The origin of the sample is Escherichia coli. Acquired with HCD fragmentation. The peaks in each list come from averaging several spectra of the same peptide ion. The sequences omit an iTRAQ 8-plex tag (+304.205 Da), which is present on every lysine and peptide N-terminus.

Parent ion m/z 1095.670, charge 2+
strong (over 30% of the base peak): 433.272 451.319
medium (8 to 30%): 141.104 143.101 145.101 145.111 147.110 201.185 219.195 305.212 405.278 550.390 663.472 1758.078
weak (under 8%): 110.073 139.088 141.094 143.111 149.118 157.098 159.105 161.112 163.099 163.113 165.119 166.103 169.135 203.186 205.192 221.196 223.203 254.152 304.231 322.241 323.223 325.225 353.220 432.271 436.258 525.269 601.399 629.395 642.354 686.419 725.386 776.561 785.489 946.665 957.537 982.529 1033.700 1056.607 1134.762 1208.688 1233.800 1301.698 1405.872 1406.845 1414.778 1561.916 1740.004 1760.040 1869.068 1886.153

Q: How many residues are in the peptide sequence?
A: It has 16 residues.

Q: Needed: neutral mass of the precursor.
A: Subtract 1.00728 from the m/z and multiply the result by 2: 2189.325 Da.

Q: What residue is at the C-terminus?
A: K, that is, lysine.

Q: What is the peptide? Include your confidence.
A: QPVGVGDVTSGLLLVK
Certainty: almost certain

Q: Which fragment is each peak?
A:
451.319  y1
550.390  y2
663.472  y3
776.561  y4
946.665  y6
1033.700  y7
1134.762  y8
1233.800  y9
1405.872  y11
1758.078  y15
433.272  b1
629.395  b3
686.419  b4
785.489  b5
957.537  b7
1056.607  b8
1301.698  b11
1414.778  b12
1740.004  b15
405.278  a1
601.399  a3
157.098  internal-VG
254.152  internal-PVG
353.220  internal-PVGV
525.269  internal-PVGVGD
305.212  intact tag